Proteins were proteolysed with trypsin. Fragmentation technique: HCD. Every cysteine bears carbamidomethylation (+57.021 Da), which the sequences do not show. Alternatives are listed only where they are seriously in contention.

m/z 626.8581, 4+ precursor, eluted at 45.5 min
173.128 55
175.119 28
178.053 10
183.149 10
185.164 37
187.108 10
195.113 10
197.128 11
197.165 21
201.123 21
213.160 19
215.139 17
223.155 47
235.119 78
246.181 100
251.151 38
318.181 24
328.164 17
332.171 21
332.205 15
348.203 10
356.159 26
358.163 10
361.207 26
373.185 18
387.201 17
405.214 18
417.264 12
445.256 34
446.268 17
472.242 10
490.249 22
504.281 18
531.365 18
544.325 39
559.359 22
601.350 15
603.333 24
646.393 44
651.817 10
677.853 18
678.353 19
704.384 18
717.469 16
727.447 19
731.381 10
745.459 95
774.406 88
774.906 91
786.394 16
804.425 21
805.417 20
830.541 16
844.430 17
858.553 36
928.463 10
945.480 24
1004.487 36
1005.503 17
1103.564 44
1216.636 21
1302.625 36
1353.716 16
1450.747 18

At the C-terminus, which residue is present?
K, lysine.

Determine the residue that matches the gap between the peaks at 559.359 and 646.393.
The gap is 87.034, which matches serine (S), residue mass 87.032.

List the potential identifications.
1) KIFGLSVLVPPHIVGENTLEDVK, 0.99

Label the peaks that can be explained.
y_2 = 246.181 | y_3 = 361.207 | y_4 = 490.249 | y_5 = 603.333 | y_6 = 704.384 | y_9 = 1004.487 | y_10 = 1103.564 | y_11 = 1216.636 | y_13 = 1450.747 | y_14^2+ = 774.406 | b_4 = 446.268 | b_5 = 559.359 | b_6 = 646.393 | b_7 = 745.459 | b_8 = 858.553 | y_4-H2O = 472.242 | b_7-H2O = 727.447 | a_5 = 531.365 | a_7 = 717.469 | internal-IFG = 318.181 | internal-PPH = 332.171 | internal-PHI = 348.203 | internal-LED = 358.163 | internal-FGLS = 405.214 | internal-PPHI = 445.256 | internal-PPHIV = 544.325 | y_14^2+ M+1 = 774.906

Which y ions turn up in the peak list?
y2, y3, y4, y5, y6, y9, y10, y11, y13 and y14.

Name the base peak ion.
The identity of the m/z 246.181 peak is y_2: the last 2 residues (VK), charge 1+.